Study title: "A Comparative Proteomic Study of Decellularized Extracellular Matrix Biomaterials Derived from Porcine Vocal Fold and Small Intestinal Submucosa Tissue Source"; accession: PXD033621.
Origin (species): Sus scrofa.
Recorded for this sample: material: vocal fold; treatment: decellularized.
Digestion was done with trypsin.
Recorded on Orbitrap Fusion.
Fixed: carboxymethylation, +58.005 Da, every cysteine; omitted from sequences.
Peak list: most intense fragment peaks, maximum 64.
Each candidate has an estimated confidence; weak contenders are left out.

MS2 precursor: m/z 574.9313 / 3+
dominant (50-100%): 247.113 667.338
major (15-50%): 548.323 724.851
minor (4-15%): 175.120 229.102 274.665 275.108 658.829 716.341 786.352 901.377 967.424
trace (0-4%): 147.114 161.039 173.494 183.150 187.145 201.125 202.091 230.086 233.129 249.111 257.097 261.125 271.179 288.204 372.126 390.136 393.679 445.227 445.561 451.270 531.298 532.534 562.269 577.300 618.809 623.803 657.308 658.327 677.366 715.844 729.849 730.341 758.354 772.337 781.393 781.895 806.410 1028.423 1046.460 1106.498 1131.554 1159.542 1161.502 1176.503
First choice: CIDPIRCEEPYLR (confidence 0.99)
Modifications: only the fixed ones
Formula: C73H115N19O25S2
Calculated monoisotopic mass: 1721.7753 Da
Explained intensity: 86%
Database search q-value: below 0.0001
Interpreted peaks: 175.120 = y1, 233.129 = int PY-CO, 247.113 = a2, 257.097 = b2-H2O, 261.125 = int PY, 271.179 = y2-NH3, 274.665 = y4^2+, 275.108 = b2, 288.204 = y2, 372.126 = b3-H2O, 390.136 = b3, 445.227 = y10^3+, 445.561 = y10^3+ 13C, 451.270 = y3, 531.298 = y4-NH3, 548.323 = y4, 562.269 = y8^2+, 618.809 = y9^2+, 657.308 = int PIRCE, 658.327 = y10-H2O^2+, 658.829 = y10-NH3^2+, 667.338 = y10^2+, 677.366 = y5, 715.844 = y11-H2O^2+, 716.341 = y11-NH3^2+, 724.851 = y11^2+, 781.393 = y12^2+, 781.895 = y12^2+ 13C, 786.352 = int PIRCEE, 806.410 = y6, 967.424 = y7, 1028.423 = b8-H2O, 1106.498 = y8-NH3